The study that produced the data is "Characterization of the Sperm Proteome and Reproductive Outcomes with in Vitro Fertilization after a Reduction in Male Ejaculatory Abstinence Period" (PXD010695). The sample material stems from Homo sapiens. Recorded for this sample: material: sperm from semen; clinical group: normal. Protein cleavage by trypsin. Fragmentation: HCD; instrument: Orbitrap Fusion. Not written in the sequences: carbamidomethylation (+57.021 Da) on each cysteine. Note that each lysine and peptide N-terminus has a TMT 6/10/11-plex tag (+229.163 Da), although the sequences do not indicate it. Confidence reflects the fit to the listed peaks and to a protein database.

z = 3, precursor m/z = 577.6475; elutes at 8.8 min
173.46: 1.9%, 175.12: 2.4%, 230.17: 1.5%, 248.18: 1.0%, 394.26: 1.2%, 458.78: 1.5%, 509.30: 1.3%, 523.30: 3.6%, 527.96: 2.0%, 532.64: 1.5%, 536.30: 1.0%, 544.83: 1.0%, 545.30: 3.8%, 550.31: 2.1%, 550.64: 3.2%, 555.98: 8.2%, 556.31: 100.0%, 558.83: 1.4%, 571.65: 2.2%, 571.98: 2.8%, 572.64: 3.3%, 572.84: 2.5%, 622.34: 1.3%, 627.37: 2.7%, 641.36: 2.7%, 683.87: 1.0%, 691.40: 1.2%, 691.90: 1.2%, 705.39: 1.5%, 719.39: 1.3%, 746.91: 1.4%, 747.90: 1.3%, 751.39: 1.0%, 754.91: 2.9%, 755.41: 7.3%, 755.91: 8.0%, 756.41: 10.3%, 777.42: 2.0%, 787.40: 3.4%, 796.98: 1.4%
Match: AKEEEVHQM[Oxidation]R
Certainty: 90%
Other contenders: none close
Molecular formula: C67[13C]8H125N19[15N]2O23S | Calculated mass: 1729.9187 Da | Bonds covered: 7 of 9 | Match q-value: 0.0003 | Protein match: Cilia- and flagella-associated protein 58 (CFAP58, Q5T655) | Species: Homo sapiens | Observed mass: 1729.921 Da
Assigned peaks: precursor-CH4SO+++ 556.31, b5++ 523.30, precursor-NH3+++ 571.98, b7++ 641.36, b6++ 572.84, y1 175.12, precursor-H2O+++ 571.65, b4++ 458.78, whole tag 230.17, b8++ 705.39, y5-CH4SO 622.34, b3++ 394.26, y6-CH4SO 751.39